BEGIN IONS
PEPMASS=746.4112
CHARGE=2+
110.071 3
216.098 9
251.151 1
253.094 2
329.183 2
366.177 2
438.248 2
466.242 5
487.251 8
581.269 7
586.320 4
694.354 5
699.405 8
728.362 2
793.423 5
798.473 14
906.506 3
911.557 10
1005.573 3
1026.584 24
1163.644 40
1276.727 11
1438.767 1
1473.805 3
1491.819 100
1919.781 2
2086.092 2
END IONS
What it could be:
  SQIHDIVLVGGSTR(+10.01) (confidence 0.99)
Monoisotopic mass: 1490.8081 Da
Error: -0.1 ppm
Cleavages seen: 8 of 13
Observed mass: 1490.808 Da
Order taken from the database: S1-Q2, G10-R14
Identified fragments:
1491.819 → p
1163.644 → y11
1026.584 → y10
798.473 → y8
1276.727 → y12
911.557 → y9
216.098 → b2
699.405 → y7
487.251 → y5
581.269 → b5
694.354 → b6
793.423 → b7
466.242 → b4
586.320 → y6
906.506 → b8
1005.573 → b9
110.071 → imm H
366.177 → int(IHD)
329.183 → b3
253.094 → int(HD)
438.248 → a4
251.151 → int(IH)

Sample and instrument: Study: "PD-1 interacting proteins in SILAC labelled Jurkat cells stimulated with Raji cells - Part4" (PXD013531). The sample analysed here came from Homo sapiens. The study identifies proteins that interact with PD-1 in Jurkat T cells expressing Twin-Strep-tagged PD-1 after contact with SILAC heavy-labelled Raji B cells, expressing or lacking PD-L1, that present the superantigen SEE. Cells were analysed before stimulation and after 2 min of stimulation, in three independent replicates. Conditions of this sample: strain: Jurkat T cells with heavy-labelled Raji B cells; material: PD-1-OST affinity-purified complexes from cell lysate; extract: Strep-Tactin affinity purification. Cleavage enzyme: trypsin. What were the spectra measured on? Orbitrap Fusion Lumos. Fragment m/z values are singly charged equivalents where a charge could be assigned, and as recorded otherwise.